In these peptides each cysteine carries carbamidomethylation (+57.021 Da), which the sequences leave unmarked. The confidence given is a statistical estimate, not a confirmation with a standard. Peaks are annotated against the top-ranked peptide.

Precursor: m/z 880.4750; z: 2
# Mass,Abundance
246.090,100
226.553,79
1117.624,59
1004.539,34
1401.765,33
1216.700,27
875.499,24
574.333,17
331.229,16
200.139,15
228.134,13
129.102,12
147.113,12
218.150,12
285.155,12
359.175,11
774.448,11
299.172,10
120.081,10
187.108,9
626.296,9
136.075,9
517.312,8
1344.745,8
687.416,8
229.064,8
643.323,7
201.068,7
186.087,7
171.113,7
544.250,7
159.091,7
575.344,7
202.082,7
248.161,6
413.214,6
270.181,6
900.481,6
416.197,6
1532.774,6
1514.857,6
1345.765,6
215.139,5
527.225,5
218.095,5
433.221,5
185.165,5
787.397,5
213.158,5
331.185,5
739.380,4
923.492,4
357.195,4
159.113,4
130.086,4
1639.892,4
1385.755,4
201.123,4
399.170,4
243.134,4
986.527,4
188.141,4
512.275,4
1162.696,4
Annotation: 147.113 is y1 +K, 218.150 is y2 +A, 331.229 is y3 +L, 517.312 is y4 +W, 574.333 is y5 +G, 687.416 is y6 +L, 774.448 is y7 +S, 875.499 is y8 +T, 1004.539 is y9 +E, 1117.624 is y10 +L, 1216.700 is y11 +V, 1344.745 is y12 +Q, 1401.765 is y13 +G, 1514.857 is y14 +I, 246.090 is b2 +MN, 359.175 is b3 +I, 416.197 is b4 +G, 544.250 is b5 +Q, 643.323 is b6 +V, 129.102 is y1-18, 130.086 is y1-17, 200.139 is y2-18, 201.123 is y2-17, 986.527 is y9-18, 229.064 is b2-17, 399.170 is b4-17, 527.225 is b5-17, 626.296 is b6-17, 739.380 is b7-17, 218.095 is a2, 171.113 is internal IG, 185.165 is internal VL-28, 186.087 is internal GQ, 213.158 is internal VL, 215.139 is internal LE-28, 228.134 is internal NI, 243.134 is internal LE, 285.155 is internal NIG, 299.172 is internal IGQ, 357.195 is internal LGW, 413.214 is internal NIGQ, 159.091 is imm. W
First choice: MNIGQVLETSLGWLAK
Reliability: near certain, 99%
Modified residues: none
Formula: C79H130N20O23S
Theoretical neutral mass: 1758.9338 Da
Precursor error: +0.9 ppm
Backbone bonds with an ion: 14 of 15
Protein match: DNA-directed RNA polymerase subunit beta (rpoB, H9UF09)
Location: 980-995
Order not fixed by the main ion series: M1-N2

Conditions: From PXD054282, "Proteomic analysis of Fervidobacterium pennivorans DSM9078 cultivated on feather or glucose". The biological material was derived from Fervidobacterium pennivorans DSM 9078. The sample: strain: DSM 9078; genome: CP003260. Cleavage enzyme: trypsin. Source instrument: Orbitrap Exploris 480.